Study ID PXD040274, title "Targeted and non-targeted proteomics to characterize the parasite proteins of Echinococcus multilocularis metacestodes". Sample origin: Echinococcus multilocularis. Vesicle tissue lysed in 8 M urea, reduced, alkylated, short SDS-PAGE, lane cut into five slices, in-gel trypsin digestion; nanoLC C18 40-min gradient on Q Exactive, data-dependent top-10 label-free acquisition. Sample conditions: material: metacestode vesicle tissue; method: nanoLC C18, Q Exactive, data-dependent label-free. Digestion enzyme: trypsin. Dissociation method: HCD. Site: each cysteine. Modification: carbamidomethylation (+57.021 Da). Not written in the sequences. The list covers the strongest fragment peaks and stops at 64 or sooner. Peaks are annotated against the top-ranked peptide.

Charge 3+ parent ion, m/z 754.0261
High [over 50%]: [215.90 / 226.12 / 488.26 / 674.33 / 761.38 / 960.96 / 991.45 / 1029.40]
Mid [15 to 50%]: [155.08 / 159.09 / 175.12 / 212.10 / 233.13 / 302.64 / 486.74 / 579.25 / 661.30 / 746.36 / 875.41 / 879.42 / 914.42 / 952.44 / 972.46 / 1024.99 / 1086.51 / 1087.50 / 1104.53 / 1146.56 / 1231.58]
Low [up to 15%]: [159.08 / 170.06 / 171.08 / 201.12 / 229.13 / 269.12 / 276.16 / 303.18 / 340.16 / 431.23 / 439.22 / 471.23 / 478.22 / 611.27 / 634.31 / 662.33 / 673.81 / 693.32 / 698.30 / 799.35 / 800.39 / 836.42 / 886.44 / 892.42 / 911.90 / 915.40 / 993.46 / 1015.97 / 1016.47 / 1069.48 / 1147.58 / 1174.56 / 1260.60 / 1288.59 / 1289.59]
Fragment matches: {"175.12": "y1", "303.18": "y2", "488.26": "y4", "674.33": "y5", "761.38": "y6", "875.41": "y7", "972.46": "y8", "486.74": "y8(2+)", "1086.51": "y10", "673.81": "y12(2+)", "879.42": "y16(2+)", "960.96": "y17(2+)", "1024.99": "y18(2+)", "212.10": "b3", "340.16": "b4", "746.36": "b7", "1174.56": "b11", "1231.58": "b12", "1288.59": "b13", "471.23": "y4-NH3", "478.22": "y8-NH3(2+)", "1069.48": "y10-NH3", "952.44": "y17-NH3(2+)", "1015.97": "y18-H2O(2+)", "1016.47": "y18-NH3(2+)", "155.08": "GP internal", "226.12": "PQ internal", "269.12": "GPN internal", "159.09": "immonium W", "1289.59": "b13+i"}
What it could be:
- GGPQYSRPAPYGGPNSWGQQR: 0.99
Mods: none
Calculated mass: 2259.0570 Da
Precursor error: -0.2 ppm
Intensity explained: 55%
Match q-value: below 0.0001
Source protein: Heterolocus tagous nuclear ribonucleoprotein A1 (EmuJ_000807100, A0A068Y6U5)
Residues: 267-287
Taxon: Echinococcus multilocularis
Measured neutral mass: 2259.056 Da
Order taken from the database: G1-P3, S6-R7, P8-A9, P10-Y11, G18-Q19
Likely also present: YNRDLVDDIKDDTSGDYEK/3 at m/z 754.34, with y3 439.22, b5 662.33, y6 698.30, y7 799.35, b8 991.45, y9 1029.40, b9 1104.53